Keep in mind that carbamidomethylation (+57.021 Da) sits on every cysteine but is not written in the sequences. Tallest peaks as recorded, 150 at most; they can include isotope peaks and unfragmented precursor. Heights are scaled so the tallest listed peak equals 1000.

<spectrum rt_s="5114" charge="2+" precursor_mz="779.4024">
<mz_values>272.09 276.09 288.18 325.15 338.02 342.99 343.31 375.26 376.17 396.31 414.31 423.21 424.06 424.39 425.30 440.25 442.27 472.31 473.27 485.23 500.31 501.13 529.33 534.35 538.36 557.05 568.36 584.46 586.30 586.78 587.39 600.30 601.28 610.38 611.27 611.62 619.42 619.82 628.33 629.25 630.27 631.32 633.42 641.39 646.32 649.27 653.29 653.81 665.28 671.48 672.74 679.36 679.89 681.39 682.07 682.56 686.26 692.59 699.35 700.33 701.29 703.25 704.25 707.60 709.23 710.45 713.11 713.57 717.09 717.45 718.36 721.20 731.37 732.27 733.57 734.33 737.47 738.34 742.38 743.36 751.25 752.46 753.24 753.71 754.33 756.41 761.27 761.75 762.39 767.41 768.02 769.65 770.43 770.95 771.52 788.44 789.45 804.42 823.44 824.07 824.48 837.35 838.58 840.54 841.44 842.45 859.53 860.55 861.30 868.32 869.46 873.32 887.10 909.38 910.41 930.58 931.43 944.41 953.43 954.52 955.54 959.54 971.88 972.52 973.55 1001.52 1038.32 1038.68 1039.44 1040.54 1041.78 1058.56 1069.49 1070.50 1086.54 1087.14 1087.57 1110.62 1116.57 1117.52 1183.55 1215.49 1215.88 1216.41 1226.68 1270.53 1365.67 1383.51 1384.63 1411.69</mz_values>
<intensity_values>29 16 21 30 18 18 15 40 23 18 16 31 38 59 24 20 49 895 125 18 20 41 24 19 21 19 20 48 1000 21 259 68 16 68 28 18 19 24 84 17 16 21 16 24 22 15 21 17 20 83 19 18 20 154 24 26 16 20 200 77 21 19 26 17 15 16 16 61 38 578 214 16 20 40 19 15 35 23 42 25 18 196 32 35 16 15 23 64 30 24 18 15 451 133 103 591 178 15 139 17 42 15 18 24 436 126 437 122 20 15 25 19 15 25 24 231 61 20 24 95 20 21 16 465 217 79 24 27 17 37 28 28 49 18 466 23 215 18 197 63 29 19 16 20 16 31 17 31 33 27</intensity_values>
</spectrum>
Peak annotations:
b3: 272.09
y2: 288.18
b4-H2O: 325.15
y3: 375.26
b5: 442.27
y4: 472.31
y4 iso1: 473.27
a6: 529.33
y5: 586.30
a7: 600.30
b7-H2O: 610.38
b7-H2O iso1: 611.27
b7: 628.33
b7 iso1: 629.25
b8-H2O: 681.39
b8: 699.35
y6: 717.45
y6 iso1: 718.36
a9: 742.38
b9-H2O: 752.46
y7: 788.44
y7 iso1: 789.45
b10-H2O: 823.44
b10: 841.44
y8: 859.53
y8 iso1: 860.55
y9: 930.58
y9 iso1: 931.43
b11-H2O: 954.52
b11-H2O iso1: 955.54
b11: 972.52
b11 iso1: 973.55
y10: 1001.52
a12: 1058.56
b12-NH3: 1069.49
b12-NH3 iso1: 1070.50
b12: 1086.54
y11: 1116.57
y11 iso1: 1117.52
b13: 1183.55
Assignment: SLAAVDAAAAMNPSLR
Chance of being right: 99%
Lower-ranked matches: none close
Modified residues: none
Chemical formula: C65H112N20O22S
Calculated mass: 1556.7981 Da
Matched intensity: 67%
Backbone bonds with an ion: 11 of 15
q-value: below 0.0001
Order not shown by the fragments: S1-A3, A4-V5, L15-R16

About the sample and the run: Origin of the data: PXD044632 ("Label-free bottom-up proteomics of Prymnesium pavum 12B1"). Organism of origin: Prymnesium parvum. Conditions of this sample: strain: 12B1; material: lyophilized cell pellet; extract: tryptic peptides (urea/SDS lysate). For digestion, trypsin was used. Instrument: Orbitrap Fusion, CID. Low-resolution MS/MS; allow 0.5 m/z on fragment masses.